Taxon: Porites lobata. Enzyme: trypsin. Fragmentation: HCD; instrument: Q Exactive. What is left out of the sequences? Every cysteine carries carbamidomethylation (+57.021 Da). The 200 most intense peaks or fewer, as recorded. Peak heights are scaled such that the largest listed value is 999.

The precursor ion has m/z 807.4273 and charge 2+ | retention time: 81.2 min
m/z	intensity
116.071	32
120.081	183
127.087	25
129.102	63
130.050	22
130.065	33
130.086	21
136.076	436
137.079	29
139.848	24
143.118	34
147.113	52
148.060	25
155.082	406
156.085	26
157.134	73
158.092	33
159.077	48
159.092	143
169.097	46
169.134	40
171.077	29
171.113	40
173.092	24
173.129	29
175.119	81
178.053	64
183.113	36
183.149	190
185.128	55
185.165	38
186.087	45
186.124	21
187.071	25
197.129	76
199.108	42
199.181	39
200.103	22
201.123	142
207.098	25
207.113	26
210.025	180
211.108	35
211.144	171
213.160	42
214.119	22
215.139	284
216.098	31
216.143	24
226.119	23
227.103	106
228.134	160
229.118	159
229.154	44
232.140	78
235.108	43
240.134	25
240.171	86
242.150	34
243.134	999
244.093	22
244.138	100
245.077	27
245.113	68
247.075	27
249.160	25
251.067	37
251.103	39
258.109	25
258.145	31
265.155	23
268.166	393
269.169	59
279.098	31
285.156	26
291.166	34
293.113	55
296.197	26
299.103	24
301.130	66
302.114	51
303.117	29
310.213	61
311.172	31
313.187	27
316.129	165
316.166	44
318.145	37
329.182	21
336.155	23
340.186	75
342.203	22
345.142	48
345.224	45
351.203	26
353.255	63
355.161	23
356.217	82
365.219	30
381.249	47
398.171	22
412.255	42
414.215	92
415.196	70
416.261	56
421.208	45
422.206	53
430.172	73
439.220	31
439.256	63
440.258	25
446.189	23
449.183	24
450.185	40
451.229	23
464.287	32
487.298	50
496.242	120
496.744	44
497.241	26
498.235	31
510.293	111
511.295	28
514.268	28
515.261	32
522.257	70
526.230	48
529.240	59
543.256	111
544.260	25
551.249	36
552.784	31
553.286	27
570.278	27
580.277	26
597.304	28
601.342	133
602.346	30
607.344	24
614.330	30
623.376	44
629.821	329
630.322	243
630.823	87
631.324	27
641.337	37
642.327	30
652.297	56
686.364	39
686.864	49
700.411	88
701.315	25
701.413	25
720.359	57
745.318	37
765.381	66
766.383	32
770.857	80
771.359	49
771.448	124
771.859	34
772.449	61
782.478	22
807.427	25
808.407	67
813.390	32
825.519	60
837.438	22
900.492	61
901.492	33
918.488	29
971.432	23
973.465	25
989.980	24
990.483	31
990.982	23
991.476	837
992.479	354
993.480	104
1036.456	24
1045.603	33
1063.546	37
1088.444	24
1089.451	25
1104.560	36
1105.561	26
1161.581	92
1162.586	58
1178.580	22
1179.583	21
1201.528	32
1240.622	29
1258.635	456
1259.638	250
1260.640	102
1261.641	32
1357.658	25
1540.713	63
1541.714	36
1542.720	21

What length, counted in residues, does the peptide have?
15 residues in total.

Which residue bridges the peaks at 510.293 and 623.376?
The match is leucine or isoleucine (L/I): gap 113.083, residue mass 113.084.

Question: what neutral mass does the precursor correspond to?
(m/z − 1.00728) × 2 = 1612.840 Da.

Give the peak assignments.
147.113	y1
291.166	y3
422.206	y4
551.249	y5
652.297	y6
765.381	y7
991.476	y9
496.242	y9^2
1104.560	y10
552.784	y10^2
1161.581	y11
1258.635	y12
629.821	y12^2
686.364	y13^2
243.134	b2
356.217	b3
510.293	b5
623.376	b6
129.102	y1-H2O
130.086	y1-NH3
973.465	y9-H2O
1240.622	y12-H2O
215.139	a2
807.427	parent^2
268.166	IPG internal
340.186	EIP internal
365.219	PGLP internal
381.249	IPGL internal
570.278	PELTE internal
607.344	PGLPEL internal
701.315	PELTEM internal
216.143	a2 M+1
244.138	b2 M+1
269.169	IPG internal M+1
496.744	y9^2 M+1
497.241	y9^2 M+2
511.295	b5 M+1
553.286	y10^2 M+1
630.322	y12^2 M+1
630.823	y12^2 M+2
631.324	y12^2 M+3
686.864	y13^2 M+1
766.383	y7 M+1
992.479	y9 M+1
993.480	y9 M+2
1105.561	y10 M+1
1162.586	y11 M+1
1259.638	y12 M+1
1260.640	y12 M+2
1261.641	y12 M+3

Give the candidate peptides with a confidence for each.
LEIPGLPELTEMGSK 99%

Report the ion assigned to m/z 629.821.
m/z 629.821 is assigned as y12^2, that is, the last 12 residues (PGLPELTEMGSK), charge 2+.

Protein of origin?
beta-N-acetylhexosaminidase (PLOB_00029852, A0ABN8NUX9), residues 385 to 399.